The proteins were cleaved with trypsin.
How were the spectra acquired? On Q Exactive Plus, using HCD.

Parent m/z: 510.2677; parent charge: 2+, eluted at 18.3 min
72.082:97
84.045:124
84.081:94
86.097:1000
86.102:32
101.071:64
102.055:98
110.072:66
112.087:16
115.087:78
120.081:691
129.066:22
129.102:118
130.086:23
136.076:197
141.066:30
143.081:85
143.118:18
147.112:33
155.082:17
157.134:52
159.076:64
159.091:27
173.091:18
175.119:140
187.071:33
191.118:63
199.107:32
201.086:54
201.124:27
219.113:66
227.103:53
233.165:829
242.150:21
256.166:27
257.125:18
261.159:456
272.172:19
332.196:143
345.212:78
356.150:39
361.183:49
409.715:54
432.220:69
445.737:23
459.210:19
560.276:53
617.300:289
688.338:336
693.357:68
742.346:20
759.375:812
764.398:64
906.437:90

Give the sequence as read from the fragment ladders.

A neutral mass of 1018.521 Da follows from the precursor at m/z 510.2677 with charge 2+.

In the y series, reading runs from the C-terminus and begins at water plus a proton (19.018):
y1 175.119: +156.101 = R
y? 361.183: +186.064 = possibly W, or A + D, or E + G (order not shown)
y? 432.220: +71.037 = A
y? 560.276: +128.056 = Q
y? 617.300: +57.024 = G
y? 688.338: +71.038 = A
y? 759.375: +71.037 = A
y? 906.437: +147.062 = F
End of the y ladder to MH+: 113.09 = L/I

b ladder (N-terminus first), start = proton (1.007):
b2 261.159: +260.152 = possibly F + L/I (order not shown)
b3 332.196: +71.037 = A

Reading, N- to C-terminus: LFAAGQA[gap 186.064]R (unresolved stretches are given as masses). L stands for leucine or isoleucine, which have the same mass.

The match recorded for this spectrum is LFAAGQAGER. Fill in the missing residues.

- GE: calculated 186.064, observed 186.064
Total: 1018.520 Da calculated, 1018.521 Da from the precursor.

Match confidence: 0.99
Peaks accounted for: 84.045 = imm(E-H2O); 86.097 = imm(L/I); 101.071 = imm(Q); 102.055 = imm(E); 112.087 = imm(R-NH3); 115.087 = int. AA-CO; 120.081 = imm(F); 129.066 = int. AG; 143.081 = int. AA; 159.076 = int. GE-CO; 175.119 = y1; 187.071 = int. GE; 191.118 = int. FA-CO; 219.113 = int. FA; 233.165 = a2; 257.125 = int. AGQ; 261.159 = b2; 332.196 = b3; 361.183 = y3; 432.220 = y4; 560.276 = y5; 617.300 = y6; 688.338 = y7; 742.346 = y8-NH3; 759.375 = y8; 906.437 = y9